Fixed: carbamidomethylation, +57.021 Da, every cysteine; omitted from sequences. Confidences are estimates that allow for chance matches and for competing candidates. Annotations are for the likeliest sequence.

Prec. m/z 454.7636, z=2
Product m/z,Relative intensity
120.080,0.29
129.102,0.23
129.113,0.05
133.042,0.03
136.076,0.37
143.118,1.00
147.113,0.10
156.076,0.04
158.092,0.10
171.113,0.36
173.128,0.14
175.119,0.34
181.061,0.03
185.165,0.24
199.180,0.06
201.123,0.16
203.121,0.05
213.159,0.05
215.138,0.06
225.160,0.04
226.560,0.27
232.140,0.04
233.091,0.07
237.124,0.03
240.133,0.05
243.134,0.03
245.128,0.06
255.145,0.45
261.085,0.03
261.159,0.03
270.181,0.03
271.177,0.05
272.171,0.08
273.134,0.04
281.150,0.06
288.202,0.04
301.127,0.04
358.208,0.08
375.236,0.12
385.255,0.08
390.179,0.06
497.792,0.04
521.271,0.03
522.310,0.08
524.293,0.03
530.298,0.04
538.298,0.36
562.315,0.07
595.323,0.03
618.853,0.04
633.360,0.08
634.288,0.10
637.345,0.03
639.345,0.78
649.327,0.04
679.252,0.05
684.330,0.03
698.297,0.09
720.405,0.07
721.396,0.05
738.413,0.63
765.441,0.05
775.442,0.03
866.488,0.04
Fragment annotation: 143.118 [a2+]; 639.345 [y5+]; 738.413 [y6+]; 136.076 [imm(Y)]; 538.298 [y4+]; 171.113 [b2+]; 175.119 [y1+]; 185.165 [internal IV-CO]; 201.123 [internal VT]; 173.128 [internal VT-CO]; 375.236 [y3+]; 158.092 [y1-NH3+]; 358.208 [y3-NH3+]; 720.405 [y6-H2O+]; 271.177 [y2-NH3+]; 213.159 [internal IV]; 129.113 [imm(R)]; 288.202 [y2+]; 521.271 [y4-NH3+]; 270.181 [b3+]
Call: GIVTYSIR
Assignment confidence: firm
Molecular formula: C41H69N11O12; Calculated mass: 907.5127 Da; Error: -0.1 ppm; Matched intensity: 60%; Bond coverage: 6 of 7; Organism: Fervidobacterium changbaicum; Order taken from the database: G1-I2

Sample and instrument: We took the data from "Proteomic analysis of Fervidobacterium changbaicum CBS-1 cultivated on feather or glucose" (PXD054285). The sample was sourced from Fervidobacterium changbaicum. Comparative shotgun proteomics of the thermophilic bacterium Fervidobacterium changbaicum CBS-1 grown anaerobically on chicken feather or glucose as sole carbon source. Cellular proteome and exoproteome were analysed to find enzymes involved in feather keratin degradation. The sample: strain: CBS-1; genome: CP026721. The protease here was trypsin. Run on Orbitrap Exploris 480.